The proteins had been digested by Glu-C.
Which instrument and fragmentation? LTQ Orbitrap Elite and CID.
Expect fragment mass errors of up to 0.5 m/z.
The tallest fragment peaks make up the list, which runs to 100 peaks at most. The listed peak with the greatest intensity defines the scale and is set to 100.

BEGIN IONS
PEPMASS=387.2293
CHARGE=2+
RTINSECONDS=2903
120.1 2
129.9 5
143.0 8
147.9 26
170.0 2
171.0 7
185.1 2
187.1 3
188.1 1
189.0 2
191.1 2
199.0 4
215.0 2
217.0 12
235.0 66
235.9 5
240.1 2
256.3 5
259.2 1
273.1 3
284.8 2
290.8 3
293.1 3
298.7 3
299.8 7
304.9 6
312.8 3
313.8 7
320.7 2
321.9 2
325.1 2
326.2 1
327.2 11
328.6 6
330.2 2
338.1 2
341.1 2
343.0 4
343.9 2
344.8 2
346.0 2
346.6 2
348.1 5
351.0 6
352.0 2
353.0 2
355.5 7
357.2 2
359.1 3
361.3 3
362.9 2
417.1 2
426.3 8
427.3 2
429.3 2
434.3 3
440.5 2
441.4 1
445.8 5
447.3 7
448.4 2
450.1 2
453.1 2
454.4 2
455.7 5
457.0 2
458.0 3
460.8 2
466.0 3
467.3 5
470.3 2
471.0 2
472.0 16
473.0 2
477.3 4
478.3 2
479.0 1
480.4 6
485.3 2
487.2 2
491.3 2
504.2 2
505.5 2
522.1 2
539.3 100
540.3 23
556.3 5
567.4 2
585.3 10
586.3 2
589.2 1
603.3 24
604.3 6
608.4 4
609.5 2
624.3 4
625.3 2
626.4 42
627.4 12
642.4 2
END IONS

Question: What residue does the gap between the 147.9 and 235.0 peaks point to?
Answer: The residue mass of serine (S) is 87.0, which matches the gap of 87.1.

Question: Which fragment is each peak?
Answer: a2 = 143.0, y1 = 147.9, b2 = 171.0, y2-H2O = 217.0, y2 = 235.0, b3 = 327.2, y3 = 348.1, b4 = 426.3, b4 M+1 = 427.3, b5 = 539.3, b5 M+1 = 540.3, y5-H2O = 585.3, y5 = 603.3, y5 M+1 = 604.3, b6-H2O = 608.4, b6-H2O M+1 = 609.5, b6 = 626.4, b6 M+1 = 627.4

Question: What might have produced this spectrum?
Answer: AVRVLSE
Probability correct: 99%

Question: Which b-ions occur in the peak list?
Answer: b2, b3, b4, b5 and b6.

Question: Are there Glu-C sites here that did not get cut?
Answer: No missed sites.

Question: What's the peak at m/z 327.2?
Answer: The identity of the m/z 327.2 peak is b3: the first 3 residues (AVR), charge 1+.